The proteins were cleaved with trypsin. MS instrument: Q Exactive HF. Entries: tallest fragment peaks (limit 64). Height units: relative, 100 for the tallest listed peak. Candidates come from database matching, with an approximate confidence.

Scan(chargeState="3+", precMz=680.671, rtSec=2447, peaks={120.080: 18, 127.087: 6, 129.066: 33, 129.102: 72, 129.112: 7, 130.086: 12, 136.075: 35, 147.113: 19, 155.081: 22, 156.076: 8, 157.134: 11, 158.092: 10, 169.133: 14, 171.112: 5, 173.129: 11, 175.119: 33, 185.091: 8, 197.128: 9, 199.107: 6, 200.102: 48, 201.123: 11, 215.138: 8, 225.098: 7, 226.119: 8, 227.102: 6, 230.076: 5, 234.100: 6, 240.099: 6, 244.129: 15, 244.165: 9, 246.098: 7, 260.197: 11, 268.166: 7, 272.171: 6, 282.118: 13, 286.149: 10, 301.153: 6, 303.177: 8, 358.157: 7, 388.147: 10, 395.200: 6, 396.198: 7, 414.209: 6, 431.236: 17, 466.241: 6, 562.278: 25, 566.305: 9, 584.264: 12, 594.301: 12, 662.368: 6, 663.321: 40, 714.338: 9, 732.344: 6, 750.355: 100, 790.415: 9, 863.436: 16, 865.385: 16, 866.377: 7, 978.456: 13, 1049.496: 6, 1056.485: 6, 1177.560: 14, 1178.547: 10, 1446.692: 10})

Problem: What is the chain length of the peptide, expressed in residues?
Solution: The peptide has 20 residues.

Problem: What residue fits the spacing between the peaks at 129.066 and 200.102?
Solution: Subtraction gives 71.036, which matches the residue mass of alanine (A) (71.037).

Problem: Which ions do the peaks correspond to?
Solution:
ion	m/z
y6	750.355
b3	200.102
y5	663.321
y1	175.119
b2	129.066
y4	562.278
y3	431.236
y7	863.436
b13	1177.560
internal PV-CO	169.133
y8	978.456
internal GSH	282.118
b7	594.301
internal PVTGND	584.264
internal VT	201.123
internal VT-CO	173.129
y13	1446.692
y2-NH3	286.149
internal TGND	388.147
y1-NH3	158.092
b9	790.415
a7	566.305
internal PV	197.128
y2	303.177
internal SH	225.098
immonium R	129.112
y6-H2O	732.344
y3-NH3	414.209
internal LGSH	395.200
internal LG	171.112
internal ND	230.076

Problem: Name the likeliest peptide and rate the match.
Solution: GAALGSHPVTGNDLSTMQQR - 99%

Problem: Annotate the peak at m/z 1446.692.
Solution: You are looking at y13 at m/z 1446.692, which corresponds to the last 13 residues (PVTGNDLSTMQQR), charge 1+.

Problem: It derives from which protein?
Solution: Eisosome protein 1 (ALT_0790, A0AAN4PBB5, Aspergillus lentulus), residues 745 to 764; it is shared, with other genes numbering 1.